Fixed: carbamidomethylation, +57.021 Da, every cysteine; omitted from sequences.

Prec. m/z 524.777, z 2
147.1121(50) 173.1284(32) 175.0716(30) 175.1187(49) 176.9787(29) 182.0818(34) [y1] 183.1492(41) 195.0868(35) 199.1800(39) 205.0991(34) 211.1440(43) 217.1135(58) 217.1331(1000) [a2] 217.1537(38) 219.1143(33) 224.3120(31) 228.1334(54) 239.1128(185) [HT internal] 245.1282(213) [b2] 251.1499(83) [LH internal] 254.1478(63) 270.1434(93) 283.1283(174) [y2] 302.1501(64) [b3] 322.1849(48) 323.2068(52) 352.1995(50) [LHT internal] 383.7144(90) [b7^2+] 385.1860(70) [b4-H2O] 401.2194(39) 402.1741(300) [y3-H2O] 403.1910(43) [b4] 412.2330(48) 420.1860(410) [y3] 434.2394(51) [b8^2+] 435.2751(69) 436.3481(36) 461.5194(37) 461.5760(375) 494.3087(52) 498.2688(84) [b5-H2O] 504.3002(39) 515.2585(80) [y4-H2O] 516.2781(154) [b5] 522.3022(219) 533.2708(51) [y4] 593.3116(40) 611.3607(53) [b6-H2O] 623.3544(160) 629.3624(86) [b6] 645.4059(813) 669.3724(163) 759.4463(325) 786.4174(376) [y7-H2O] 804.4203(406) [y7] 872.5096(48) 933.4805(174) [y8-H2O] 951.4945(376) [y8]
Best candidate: PFGTLLHTY
Confidence in the match: very strong, 99%
Alternative assignments: none
Chemical formula: C51H73N11O13; Calculated monoisotopic mass: 1047.5389 Da; Explained intensity: 58%; Cleavages seen: 8 of 8; Neutral mass: 1047.539 Da

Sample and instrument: The sample derives from Homo sapiens. Experimental condition: strain: U2OS; material: whole cell lysate; method: SILAC (light vs heavy arginine), Q Exactive Top10 DDA. Ion dissociation was performed by HCD.